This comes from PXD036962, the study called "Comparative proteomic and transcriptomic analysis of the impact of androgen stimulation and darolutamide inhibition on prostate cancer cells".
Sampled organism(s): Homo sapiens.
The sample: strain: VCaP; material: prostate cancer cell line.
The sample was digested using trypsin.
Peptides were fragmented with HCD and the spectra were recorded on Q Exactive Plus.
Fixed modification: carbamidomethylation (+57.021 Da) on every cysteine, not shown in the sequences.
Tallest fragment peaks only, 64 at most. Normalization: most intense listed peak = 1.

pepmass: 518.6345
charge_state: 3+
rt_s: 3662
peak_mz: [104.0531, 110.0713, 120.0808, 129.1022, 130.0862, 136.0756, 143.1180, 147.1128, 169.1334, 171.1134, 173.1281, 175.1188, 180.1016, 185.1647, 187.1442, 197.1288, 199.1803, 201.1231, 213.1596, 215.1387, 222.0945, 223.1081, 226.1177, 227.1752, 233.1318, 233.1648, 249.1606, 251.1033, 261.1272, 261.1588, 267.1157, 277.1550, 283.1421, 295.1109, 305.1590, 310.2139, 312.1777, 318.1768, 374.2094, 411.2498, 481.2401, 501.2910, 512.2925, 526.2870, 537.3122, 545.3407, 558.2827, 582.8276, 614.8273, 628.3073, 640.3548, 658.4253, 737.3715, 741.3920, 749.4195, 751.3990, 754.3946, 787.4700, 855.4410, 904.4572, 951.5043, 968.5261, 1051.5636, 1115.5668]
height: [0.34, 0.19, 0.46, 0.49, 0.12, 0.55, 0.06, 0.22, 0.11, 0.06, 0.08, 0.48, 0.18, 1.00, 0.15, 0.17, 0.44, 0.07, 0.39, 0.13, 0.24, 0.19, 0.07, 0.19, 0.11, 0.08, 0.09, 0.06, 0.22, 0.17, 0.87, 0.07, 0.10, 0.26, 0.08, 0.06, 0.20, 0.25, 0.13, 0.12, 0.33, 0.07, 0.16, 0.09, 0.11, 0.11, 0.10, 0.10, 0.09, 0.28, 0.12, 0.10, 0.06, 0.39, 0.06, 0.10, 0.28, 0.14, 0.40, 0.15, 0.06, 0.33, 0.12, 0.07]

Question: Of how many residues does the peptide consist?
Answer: It has 13 residues.

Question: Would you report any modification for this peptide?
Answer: Yes, the peptide carries oxidation on M5.

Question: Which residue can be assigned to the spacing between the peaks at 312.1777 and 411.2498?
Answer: That is a gap of 99.0721, so it matches valine (V) (residue mass 99.0684).

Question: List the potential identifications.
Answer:
- VIILM(+15.99)LTNQTVHR (confident)

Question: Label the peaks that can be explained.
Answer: immonium M at 104.0531 | immonium H at 110.0713 | y1 at 175.1188 | a2 at 185.1647 | b2 at 213.1596 | y2 at 312.1777 | internal-ILM(+15.99) at 374.2094 | y3 at 411.2498 | y4 at 512.2925 | y9-CH4SO²⁺ at 526.2870 | y9²⁺ at 558.2827 | y10-CH4SO²⁺ at 582.8276 | y10²⁺ at 614.8273 | y5 at 640.3548 | y6-NH3 at 737.3715 | y6 at 754.3946 | y7 at 855.4410 | y8-NH3 at 951.5043 | y8 at 968.5261 | y9-CH4SO at 1051.5636 | y9 at 1115.5668

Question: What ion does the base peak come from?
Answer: The peak at m/z 185.1647 belongs to a2, i.e. the first 2 residues (VI), charge 1+, minus CO.

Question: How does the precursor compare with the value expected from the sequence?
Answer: Calculation gives m/z 518.6326, hence an error of +3.7 ppm.

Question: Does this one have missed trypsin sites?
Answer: None were missed.